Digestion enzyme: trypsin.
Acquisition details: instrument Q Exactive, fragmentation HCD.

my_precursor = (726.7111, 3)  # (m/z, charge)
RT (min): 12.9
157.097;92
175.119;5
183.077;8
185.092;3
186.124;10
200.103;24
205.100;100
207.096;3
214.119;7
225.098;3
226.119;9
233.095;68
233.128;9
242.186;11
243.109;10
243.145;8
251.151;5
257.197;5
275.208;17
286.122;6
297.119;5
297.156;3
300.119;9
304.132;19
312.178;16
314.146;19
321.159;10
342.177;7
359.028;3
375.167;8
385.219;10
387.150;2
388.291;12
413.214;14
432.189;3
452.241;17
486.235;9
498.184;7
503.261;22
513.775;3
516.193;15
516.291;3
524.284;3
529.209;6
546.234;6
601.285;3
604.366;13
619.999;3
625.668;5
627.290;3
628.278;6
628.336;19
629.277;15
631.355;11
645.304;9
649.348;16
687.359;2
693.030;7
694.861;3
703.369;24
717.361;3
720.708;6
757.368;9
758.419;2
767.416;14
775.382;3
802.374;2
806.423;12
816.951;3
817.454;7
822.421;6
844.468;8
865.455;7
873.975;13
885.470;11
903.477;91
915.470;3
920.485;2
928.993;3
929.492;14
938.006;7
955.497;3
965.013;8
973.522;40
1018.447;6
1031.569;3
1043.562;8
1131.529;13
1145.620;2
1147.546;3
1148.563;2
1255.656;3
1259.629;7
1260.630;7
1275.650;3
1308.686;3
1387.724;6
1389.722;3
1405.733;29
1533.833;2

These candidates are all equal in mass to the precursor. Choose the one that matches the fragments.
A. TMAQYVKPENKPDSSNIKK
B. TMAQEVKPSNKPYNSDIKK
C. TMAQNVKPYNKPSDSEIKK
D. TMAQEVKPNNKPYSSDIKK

TMAQNVKPYNKPSDSEIKK, option C.

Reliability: 99%
Fragment matches:
205.10	a2
157.10	internal PS-CO
903.48	y8
233.10	b2
973.52	y17++
1405.73	y12
200.10	internal AQ
703.37	y12++
503.26	internal KPYN
314.15	internal AQN
304.13	b3
275.21	y2
452.24	y8++
649.35	y17+++
516.19	internal PSDSE
629.28	internal PSDSEI
413.21	internal AQNV
929.49	y16-NH3++
767.42	y13++
604.37	y5
873.98	y15++
388.29	y3
806.42	y7
242.19	internal IK
885.47	y8-H2O
186.12	internal NV-CO
243.11	internal QN
645.30	b6
300.12	internal PSD
243.15	internal NK
965.01	y17-NH3++
375.17	internal PYN
865.46	y15-NH3++
342.18	internal QNV
214.12	internal NV
693.03	y18+++
938.01	y16++
628.28	b6-NH3
1387.72	y12-H2O
546.23	b5
720.71	prec-H2O+++
286.12	b3-H2O
529.21	b5-NH3
257.20	y2-H2O
625.67	y16+++
1031.57	y9
432.19	b4
627.29	b6-H2O
1147.55	b10
816.95	y14++
1275.65	b11
516.29	y9++
1308.69	y11
694.86	y12-NH3++
185.09	internal PS
928.99	y16-H2O++
1533.83	y13
387.15	internal PSDS
1145.62	y10
758.42	y13-H2O++